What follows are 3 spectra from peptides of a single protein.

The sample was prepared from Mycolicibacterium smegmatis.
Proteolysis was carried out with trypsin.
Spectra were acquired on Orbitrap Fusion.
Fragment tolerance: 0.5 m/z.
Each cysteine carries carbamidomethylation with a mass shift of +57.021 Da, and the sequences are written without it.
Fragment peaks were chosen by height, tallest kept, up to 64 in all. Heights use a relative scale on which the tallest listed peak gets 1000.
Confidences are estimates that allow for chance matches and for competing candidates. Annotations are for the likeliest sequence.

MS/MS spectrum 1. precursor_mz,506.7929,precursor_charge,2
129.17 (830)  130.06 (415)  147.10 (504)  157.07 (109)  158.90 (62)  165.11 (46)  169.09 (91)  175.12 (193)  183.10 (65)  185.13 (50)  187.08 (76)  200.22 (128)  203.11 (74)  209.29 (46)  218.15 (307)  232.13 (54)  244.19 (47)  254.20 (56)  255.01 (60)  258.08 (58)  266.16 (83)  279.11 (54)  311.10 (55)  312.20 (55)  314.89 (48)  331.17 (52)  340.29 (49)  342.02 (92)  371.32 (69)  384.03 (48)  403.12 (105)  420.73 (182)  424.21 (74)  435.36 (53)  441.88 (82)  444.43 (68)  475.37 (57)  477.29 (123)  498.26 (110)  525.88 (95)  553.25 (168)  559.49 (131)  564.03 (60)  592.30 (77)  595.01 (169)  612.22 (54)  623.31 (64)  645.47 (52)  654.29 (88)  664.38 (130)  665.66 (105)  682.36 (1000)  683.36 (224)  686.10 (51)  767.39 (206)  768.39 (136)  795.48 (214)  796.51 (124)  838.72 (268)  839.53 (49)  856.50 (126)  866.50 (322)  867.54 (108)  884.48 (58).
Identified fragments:
- y1 +K, 147.10
- y2 +A, 218.15
- y3 +I, 331.17
- y8, 856.50
- b2 +RP, 254.20
- b4 +AV, 424.21
- b5 +E, 553.25
- b6 +E, 682.36
- b7 +I, 795.48
- b8 +A, 866.50
- y2-H2O, 200.22
- b6-H2O, 664.38
- a1, 129.17
- b6 13C, 683.36
- b7 13C, 796.51
- b8 13C, 867.54
Proposed peptide: RPAVEEIAK (0.99)

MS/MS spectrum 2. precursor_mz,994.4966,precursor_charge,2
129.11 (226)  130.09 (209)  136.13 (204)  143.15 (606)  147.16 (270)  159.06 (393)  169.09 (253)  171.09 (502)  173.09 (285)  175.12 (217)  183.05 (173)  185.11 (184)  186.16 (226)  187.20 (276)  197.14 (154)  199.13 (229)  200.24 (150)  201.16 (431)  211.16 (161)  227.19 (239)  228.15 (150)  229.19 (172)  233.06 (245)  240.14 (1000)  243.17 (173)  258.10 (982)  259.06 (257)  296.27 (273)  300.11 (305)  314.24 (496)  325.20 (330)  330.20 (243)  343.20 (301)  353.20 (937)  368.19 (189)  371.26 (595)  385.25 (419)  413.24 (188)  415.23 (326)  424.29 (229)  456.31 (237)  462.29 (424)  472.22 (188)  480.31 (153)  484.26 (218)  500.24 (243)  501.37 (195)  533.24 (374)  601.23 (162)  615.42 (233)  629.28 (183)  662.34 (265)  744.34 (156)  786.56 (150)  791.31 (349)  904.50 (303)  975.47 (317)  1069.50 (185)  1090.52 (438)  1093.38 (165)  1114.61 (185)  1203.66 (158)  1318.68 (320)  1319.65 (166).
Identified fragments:
- y1 +K, 147.16
- y3 +WE, 462.29
- y4 +A, 533.24
- y5 +E, 662.34
- y6 +E, 791.31
- y7 +L, 904.50
- y8 +A, 975.47
- y9 +D, 1090.52
- y10 +L, 1203.66
- y11 +D, 1318.68
- b2 +AV, 171.09
- b3 +S, 258.10
- b4 +L, 371.26
- b5 +L, 484.26
- y1-H2O, 129.11
- b3-H2O, 240.14
- b4-H2O, 353.20
- a2, 143.15
- a5, 456.31
- immonium W, 159.06
- y11 13C, 1319.65
Proposed peptide: AVSLLGEDLDALEEAWEK (0.99)

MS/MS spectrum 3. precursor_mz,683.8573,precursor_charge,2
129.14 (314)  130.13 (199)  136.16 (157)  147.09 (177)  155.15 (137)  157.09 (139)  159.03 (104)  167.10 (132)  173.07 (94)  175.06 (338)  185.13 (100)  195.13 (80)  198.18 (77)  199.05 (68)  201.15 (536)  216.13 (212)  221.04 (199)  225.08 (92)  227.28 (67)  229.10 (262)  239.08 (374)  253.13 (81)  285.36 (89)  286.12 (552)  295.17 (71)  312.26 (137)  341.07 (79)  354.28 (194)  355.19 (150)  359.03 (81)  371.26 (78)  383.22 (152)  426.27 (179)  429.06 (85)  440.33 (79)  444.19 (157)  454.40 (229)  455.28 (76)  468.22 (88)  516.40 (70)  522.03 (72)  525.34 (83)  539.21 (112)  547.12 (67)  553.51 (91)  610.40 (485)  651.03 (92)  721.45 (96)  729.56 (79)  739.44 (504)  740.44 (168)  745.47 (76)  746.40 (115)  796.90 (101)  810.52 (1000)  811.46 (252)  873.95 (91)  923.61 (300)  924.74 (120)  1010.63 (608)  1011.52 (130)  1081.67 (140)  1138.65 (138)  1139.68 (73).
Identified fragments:
- y1 +R, 175.06
- y2 +H, 312.26
- y3 +A, 383.22
- y4 +A, 454.40
- y5 +V, 553.51
- y6 +G, 610.40
- y7 +E, 739.44
- y8 +A, 810.52
- y9 +L, 923.61
- y10 +S, 1010.63
- y11 +A, 1081.67
- y12 +G, 1138.65
- b2 +DL, 229.10
- b3 +G, 286.12
- b5 +AS, 444.19
- y1-H2O, 157.09
- y2-NH3, 295.17
- y7-H2O, 721.45
- b5-H2O, 426.27
- b6-H2O, 539.21
- a2, 201.15
- a8, 729.56
- y4 13C, 455.28
- y7 13C, 740.44
- y8 13C, 811.46
- y9 13C, 924.74
- y10 13C, 1011.52
- y12 13C, 1139.68
Proposed peptide: DLGASLAEGVAAHR (0.99)

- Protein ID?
  Methionine synthase, vitamin-B12 independent (MSMEG_2359, A0QUW4).

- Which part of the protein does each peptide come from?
  AVSLLGEDLDALEEAWEK (80-97), DLGASLAEGVAAHR (138-151), RPAVEEIAK (271-279).

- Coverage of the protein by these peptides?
  Of 336 residues, they cover 41 (12%).